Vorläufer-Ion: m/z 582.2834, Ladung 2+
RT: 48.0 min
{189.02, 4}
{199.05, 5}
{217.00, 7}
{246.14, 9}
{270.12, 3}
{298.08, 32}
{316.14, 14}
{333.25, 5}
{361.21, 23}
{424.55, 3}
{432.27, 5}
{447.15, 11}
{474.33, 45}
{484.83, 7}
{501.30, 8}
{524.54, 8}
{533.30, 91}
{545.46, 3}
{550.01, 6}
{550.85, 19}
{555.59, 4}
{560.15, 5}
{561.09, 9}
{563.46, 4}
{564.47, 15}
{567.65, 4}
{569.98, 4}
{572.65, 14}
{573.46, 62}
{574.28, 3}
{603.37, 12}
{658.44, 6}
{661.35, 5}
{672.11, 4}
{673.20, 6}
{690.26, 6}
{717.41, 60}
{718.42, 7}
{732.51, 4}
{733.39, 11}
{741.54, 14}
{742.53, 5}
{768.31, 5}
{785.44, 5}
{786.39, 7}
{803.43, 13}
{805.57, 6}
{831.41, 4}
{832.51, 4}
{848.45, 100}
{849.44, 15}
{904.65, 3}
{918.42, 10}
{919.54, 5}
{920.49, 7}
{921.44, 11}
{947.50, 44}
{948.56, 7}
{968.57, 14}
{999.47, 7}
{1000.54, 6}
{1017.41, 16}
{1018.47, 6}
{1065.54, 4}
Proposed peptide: DTVMNEIDVK
Conf.: 99%
Calculated monoisotopic mass: 1162.5540 Da
Mass error: -1.5 ppm
Bond coverage: 8 of 9
Annotation: 246.14 y2; 361.21 y3; 474.33 y4; 603.37 y5; 717.41 y6; 848.45 y7; 947.50 y8; 217.00 b2; 316.14 b3; 447.15 b4; 690.26 b6; 803.43 b7; 918.42 b8; 1017.41 b9; 831.41 y7-NH3; 199.05 b2-H2O; 298.08 b3-H2O; 673.20 b6-NH3; 785.44 b7-H2O; 786.39 b7-NH3; 999.47 b9-H2O; 189.02 a2; 573.46 precursor-H2O²⁺; 718.42 y6+i; 849.44 y7+i; 919.54 b8+i; 948.56 y8+i; 1018.47 b9+i

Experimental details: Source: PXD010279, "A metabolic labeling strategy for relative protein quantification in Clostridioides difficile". Material from Clostridioides difficile 630 was analysed. Sample conditions: strain: 630Δerm; material: cells; extract: cytosolic protein fraction; medium: brain heart infusion (BHI) complex medium; time: late exponential phase; internal standard: 15N-labelled cells grown on 15N-CDCM. Digestion of the proteins employed trypsin. Mass spectrometer: LTQ Orbitrap Velos. Fragmentation method: CID. Fragment m/z values are accurate only to about 0.5.